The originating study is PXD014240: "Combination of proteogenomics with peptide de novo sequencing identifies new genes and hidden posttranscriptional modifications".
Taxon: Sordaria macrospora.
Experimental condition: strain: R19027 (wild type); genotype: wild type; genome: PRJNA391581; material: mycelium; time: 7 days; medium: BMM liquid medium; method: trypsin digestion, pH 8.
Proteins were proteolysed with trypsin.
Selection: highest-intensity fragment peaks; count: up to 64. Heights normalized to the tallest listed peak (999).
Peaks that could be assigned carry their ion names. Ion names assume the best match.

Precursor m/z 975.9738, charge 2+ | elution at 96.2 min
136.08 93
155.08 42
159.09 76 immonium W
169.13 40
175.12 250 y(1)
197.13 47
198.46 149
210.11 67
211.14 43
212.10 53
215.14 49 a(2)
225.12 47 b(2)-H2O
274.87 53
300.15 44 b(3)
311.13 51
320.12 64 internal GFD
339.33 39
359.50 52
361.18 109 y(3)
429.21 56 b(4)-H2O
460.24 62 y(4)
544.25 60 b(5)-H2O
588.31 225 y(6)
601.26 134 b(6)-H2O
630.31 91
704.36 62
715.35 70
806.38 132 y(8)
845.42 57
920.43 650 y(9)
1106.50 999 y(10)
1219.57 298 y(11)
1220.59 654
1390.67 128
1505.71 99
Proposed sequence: ELGFDGLLWNSMGAVADR 0.99
Mods: none; Precursor error: +1.3 ppm; Matched intensity: 63%; Bonds covered: 9 of 17; From protein: argininosuccinate lyase (SMACR_03590, A0A8S9A7M6); Species: Sordaria macrospora; Order not shown by the fragments: E1-G3, F4-L7, S11-M12, G13-A14, A16-D17